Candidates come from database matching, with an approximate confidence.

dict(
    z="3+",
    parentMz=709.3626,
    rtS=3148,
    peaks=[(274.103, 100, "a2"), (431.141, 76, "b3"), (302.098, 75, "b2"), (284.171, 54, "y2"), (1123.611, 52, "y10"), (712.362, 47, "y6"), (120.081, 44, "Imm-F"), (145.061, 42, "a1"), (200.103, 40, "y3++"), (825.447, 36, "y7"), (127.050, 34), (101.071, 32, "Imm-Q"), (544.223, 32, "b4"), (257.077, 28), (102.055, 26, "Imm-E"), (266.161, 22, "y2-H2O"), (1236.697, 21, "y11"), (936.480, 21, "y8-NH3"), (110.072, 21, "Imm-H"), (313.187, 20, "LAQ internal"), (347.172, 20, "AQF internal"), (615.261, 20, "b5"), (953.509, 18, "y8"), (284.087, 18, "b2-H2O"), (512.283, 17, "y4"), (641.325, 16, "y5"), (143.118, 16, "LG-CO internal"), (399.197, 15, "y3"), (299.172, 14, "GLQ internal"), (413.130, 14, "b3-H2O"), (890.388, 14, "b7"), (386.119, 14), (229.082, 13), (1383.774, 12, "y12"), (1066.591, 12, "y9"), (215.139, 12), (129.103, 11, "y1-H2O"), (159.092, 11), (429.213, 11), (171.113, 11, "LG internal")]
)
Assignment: [Carbamidomethyl]-DEELAQFLGLQIAELDHK
ID confidence: likely
Precursor neutral mass: 2125.066 Da

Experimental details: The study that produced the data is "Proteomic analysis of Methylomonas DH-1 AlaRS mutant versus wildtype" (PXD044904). The sample was prepared from Methylomonas sp. Experimental condition: strain: DH-1; material: cells; medium: nitrate mineral salts medium with 20% methane. Enzyme used for proteolysis: trypsin. Note that the data were acquired on Q Exactive Plus with HCD fragmentation.